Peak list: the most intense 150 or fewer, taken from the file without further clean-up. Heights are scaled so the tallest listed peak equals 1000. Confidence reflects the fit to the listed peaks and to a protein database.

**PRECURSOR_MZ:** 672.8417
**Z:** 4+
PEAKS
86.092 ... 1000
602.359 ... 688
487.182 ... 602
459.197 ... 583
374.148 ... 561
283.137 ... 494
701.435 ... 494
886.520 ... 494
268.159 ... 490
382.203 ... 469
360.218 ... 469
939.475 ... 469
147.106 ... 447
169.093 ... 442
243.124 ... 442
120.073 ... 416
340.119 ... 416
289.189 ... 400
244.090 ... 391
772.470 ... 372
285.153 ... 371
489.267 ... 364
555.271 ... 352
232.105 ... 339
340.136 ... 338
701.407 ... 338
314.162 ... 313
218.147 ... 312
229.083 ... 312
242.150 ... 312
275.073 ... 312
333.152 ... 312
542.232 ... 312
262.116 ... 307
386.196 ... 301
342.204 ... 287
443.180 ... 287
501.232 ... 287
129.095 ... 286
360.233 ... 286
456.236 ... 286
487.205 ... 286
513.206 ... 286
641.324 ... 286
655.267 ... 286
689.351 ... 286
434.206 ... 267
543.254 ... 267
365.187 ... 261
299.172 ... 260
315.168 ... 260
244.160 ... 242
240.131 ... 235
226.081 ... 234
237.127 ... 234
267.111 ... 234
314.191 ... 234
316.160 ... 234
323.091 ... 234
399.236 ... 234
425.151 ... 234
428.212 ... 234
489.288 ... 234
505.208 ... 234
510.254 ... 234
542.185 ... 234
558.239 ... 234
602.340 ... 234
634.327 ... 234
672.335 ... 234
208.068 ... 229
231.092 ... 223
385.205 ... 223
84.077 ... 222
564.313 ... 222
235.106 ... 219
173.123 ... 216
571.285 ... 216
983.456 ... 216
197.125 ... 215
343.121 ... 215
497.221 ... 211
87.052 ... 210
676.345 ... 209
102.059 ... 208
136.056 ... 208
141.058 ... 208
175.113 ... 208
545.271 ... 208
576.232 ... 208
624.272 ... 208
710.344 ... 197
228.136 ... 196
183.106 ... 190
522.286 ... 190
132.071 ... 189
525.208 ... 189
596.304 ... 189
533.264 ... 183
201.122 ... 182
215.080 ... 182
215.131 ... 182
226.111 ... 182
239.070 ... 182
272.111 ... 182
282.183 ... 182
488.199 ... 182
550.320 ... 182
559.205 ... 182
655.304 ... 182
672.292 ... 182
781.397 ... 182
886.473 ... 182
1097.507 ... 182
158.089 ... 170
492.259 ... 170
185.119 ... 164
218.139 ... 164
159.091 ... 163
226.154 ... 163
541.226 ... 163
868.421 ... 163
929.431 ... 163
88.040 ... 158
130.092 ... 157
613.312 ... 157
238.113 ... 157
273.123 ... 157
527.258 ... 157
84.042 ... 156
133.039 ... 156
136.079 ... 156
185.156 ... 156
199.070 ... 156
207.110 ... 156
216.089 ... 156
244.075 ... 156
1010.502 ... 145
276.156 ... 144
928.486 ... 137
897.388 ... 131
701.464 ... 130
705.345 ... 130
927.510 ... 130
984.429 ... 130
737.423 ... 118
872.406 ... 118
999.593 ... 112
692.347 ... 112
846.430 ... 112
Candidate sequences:
1. ENNFALPAVNC[+57.0215]VGTDSINAVLEAAAK (fairly high, 90%)
Formula: C115H186N32O40S | Mass error: +5.7 ppm | Share of listed intensity explained: 17% | Cleavages seen: 11 of 25 | Observed mass: 2687.338 Da | Order taken from the database: E1-N2, N3-F4, L6-S16, I17-N18, A25-K26
Ions assigned: 602.36 y(6); 487.18 b(4)-H2O; 360.22 y(4); 939.48 b(9)-NH3; 340.12 b(3)-H2O; 289.19 y(3); 244.09 b(2); 772.47 y(8); 489.27 y(5); 701.41 y(7); 218.15 y(2); 342.20 y(7)-H2O^2; 226.08 b(2)-H2O; 505.21 b(4); 558.24 b(5)-H2O; 576.23 b(5); 201.12 y(2)-NH3; 559.21 b(5)-NH3; 88.04 imm D; 999.59 y(10)

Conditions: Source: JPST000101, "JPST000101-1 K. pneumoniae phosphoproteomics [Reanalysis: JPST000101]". The sample was prepared from Klebsiella pneumoniae. Phosphoproteomics of bacteria using a phosphopeptide enrichment protocol designed to identify over 1000 phosphopeptides from a single bacterial sample, used to define serine/threonine phosphorylation motifs. Recorded for this sample: extract: phosphopeptide enrichment. Proteins were cut into peptides with trypsin. What were the spectra measured on? TripleTOF 5600.